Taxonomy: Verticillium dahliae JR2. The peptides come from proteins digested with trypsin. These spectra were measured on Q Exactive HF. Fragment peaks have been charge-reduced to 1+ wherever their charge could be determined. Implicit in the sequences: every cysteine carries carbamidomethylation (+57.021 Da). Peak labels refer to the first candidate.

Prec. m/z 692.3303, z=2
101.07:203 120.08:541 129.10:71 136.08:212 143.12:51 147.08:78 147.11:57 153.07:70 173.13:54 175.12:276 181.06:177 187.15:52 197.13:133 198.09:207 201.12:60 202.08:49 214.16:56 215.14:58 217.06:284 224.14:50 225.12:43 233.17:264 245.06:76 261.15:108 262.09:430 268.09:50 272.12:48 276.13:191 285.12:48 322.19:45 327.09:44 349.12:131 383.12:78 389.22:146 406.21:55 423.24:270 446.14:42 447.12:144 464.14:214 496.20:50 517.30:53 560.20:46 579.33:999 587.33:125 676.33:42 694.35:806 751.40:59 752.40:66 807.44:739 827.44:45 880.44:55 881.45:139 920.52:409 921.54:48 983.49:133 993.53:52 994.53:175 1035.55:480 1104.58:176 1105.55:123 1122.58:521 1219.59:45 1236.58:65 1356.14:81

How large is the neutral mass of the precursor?
(m/z − 1.00728) × 2 = 1382.646 Da.

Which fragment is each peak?
* 175.12 = y_1+
* 322.19 = y_2+
* 423.24 = y_3+
* 579.33 = y_5+
* 694.35 = y_6+
* 807.44 = y_7+
* 920.52 = y_8+
* 1035.55 = y_9+
* 1122.58 = y_10+
* 262.09 = b_2+
* 349.12 = b_3+
* 464.14 = b_4+
* 406.21 = y_3-NH3+
* 1104.58 = y_10-H2O+
* 1105.55 = y_10-NH3+
* 1219.59 = y_11-NH3+
* 198.09 = b_2-CH4SO+
* 245.06 = b_2-NH3+
* 285.12 = b_3-CH4SO+
* 446.14 = b_4-H2O+
* 447.12 = b_4-NH3+
* 560.20 = b_5-NH3+
* 173.13 = internal VT-CO
* 201.12 = internal VT
* 202.08 = internal NS
* 272.12 = internal DGV
* 120.08 = imm F

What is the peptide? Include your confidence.
* M[Oxidation]NSDLLDGVTFR (confidence 99%)